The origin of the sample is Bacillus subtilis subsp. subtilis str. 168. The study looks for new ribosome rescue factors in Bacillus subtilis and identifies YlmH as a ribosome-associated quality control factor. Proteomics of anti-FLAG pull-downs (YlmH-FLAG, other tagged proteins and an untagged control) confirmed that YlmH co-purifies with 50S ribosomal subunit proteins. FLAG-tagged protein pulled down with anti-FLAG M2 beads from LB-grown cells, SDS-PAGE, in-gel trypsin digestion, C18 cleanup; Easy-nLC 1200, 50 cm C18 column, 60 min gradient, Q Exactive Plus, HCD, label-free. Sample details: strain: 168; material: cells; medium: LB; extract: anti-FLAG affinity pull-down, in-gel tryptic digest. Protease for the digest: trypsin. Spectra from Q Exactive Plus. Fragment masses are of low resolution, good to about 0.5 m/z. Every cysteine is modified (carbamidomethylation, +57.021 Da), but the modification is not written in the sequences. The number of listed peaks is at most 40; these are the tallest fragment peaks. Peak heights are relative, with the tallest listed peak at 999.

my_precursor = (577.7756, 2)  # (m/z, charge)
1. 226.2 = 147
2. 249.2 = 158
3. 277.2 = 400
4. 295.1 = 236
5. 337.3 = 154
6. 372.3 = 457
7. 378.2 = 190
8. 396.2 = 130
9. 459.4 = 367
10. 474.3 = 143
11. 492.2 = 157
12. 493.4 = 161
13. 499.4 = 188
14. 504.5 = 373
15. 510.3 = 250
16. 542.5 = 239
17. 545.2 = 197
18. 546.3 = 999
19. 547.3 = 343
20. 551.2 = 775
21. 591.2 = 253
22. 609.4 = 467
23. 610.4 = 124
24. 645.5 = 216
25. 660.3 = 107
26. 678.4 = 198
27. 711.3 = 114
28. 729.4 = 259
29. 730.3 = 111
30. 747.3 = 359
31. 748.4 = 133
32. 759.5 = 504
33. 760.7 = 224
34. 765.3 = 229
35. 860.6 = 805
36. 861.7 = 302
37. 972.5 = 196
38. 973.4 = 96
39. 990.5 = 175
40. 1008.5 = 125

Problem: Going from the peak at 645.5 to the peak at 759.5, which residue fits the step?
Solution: Measured gap 114.0 versus residue mass 114.0: a match to asparagine (N).

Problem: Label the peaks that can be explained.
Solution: 372.3 [y3] | 459.4 [y4] | 546.3 [y5] | 645.5 [y6] | 759.5 [y7] | 860.6 [y8] | 499.4 [y9++] | 295.1 [b2] | 396.2 [b3] | 510.3 [b4] | 609.4 [b5] | 1008.5 [b9] | 277.2 [b2-H2O] | 378.2 [b3-H2O] | 492.2 [b4-H2O] | 493.4 [b4-NH3] | 678.4 [b6-H2O] | 765.3 [b7-H2O] | 990.5 [b9-H2O] | 547.3 [y5 13C] | 610.4 [b5 13C] | 760.7 [y7 13C] | 861.7 [y8 13C]

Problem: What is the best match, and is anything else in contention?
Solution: {"[Formyl]-EHTNVSSPQK": "fairly high, 90%"}

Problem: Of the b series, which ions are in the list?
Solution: b2, b3, b4, b5 and b9.

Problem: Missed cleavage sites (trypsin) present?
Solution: It has none.